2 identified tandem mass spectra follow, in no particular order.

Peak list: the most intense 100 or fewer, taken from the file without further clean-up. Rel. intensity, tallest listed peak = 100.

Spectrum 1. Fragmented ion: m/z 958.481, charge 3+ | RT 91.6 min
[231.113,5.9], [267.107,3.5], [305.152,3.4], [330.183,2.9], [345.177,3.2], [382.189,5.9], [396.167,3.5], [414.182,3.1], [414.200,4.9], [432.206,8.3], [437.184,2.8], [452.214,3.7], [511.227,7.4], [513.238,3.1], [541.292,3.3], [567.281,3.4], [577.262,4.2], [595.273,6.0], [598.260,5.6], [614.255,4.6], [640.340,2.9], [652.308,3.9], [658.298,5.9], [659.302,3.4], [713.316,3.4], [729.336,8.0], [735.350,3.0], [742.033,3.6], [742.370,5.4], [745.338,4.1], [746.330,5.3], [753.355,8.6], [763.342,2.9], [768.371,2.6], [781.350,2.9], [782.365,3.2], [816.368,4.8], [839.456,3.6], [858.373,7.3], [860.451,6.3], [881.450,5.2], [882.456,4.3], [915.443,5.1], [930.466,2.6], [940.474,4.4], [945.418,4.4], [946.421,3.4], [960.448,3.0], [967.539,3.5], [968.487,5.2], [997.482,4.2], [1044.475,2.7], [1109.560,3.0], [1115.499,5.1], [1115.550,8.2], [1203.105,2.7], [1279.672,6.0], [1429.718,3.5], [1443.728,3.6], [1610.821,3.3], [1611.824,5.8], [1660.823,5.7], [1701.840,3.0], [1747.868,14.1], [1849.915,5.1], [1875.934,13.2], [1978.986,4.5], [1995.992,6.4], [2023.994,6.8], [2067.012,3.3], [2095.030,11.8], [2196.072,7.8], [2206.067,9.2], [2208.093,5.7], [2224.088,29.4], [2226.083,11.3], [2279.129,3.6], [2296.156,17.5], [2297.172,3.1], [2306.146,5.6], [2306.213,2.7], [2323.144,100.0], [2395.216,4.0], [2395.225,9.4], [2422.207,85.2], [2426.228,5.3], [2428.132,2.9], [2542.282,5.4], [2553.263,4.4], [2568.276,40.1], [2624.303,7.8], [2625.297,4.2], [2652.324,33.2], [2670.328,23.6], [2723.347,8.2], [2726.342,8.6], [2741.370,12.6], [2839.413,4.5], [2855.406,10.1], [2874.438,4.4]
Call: DTKSYWKSLGISPFHEFAEVVFTAN (99%)
Peak assignments:
- 452.214: y4
- 2279.129: y20
- 345.177: b3
- 432.206: b4
- 595.273: b5
- 781.350: b6
- 1109.560: b9
- 1279.672: b11
- 640.340: b11++
- 1610.821: b14
- 1747.868: b15
- 2023.994: b17
- 2095.030: b18
- 2224.088: b19
- 2323.144: b20
- 2422.207: b21
- 2670.328: b23
- 2741.370: b24
- 414.200: b4-H2O
- 577.262: b5-H2O
- 763.342: b6-H2O
- 2206.067: b19-H2O
- 2306.146: b20-NH3
- 1203.105: b21-NH3++
- 2652.324: b23-H2O
- 2723.347: b24-H2O
- 567.281: a5
- 753.355: a6
- 1995.992: a17
- 2196.072: a19
- 267.107: int HE
- 382.189: int PFH
- 437.184: int SYW
- 511.227: int PFHE
- 658.298: int PFHEF
- 729.336: int PFHEFA
- 659.302: int PFHEF iso1
- 1611.824: b14 iso1

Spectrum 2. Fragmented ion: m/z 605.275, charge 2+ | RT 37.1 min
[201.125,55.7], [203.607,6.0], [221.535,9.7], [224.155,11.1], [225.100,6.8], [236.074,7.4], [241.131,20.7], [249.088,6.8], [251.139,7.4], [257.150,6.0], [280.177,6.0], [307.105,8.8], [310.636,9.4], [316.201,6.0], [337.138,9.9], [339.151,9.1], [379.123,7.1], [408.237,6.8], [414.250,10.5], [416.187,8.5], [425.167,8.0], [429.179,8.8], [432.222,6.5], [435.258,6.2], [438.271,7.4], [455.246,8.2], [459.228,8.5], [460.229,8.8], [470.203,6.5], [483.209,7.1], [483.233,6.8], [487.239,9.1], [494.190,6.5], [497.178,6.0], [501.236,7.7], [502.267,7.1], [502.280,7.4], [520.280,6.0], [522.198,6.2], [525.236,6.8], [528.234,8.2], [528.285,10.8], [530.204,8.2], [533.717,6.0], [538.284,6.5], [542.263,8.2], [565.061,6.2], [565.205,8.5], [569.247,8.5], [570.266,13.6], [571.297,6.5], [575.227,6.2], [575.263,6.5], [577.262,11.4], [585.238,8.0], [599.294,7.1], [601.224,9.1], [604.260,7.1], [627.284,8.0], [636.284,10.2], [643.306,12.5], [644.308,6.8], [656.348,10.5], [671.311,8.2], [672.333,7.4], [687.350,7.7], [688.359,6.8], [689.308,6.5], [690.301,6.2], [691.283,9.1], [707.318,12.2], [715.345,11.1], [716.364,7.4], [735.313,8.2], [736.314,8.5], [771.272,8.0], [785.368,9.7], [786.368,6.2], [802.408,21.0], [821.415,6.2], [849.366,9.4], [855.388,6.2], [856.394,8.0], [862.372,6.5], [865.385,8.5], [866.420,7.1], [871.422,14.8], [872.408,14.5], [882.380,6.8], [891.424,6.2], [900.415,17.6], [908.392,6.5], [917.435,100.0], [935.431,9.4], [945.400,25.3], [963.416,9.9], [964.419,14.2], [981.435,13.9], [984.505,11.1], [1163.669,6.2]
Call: DIDNTRM[Oxidation]TLD (99%)
Peak assignments:
- 866.420: y7
- 981.435: y8
- 715.345: b6
- 862.372: b7
- 963.416: b8
- 802.408: y7-CH4SO
- 849.366: y7-NH3
- 917.435: y8-CH4SO
- 964.419: y8-NH3
- 945.400: b8-H2O
- 201.125: a2
- 687.350: a6
- 935.431: a8
- 688.359: a6 iso1

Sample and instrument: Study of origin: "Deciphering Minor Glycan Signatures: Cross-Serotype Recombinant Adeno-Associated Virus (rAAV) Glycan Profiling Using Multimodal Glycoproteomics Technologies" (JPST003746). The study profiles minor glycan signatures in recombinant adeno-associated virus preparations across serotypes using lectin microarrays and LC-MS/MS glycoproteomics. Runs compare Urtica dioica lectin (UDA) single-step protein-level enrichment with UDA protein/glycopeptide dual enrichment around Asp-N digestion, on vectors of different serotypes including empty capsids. Experimental condition: organism: adeno-associated virus (recombinant vector); material: purified recombinant AAV vector preparation. The protein sample was treated with Asp-N for digestion. Instrument = timsTOF fleX MALDI-2.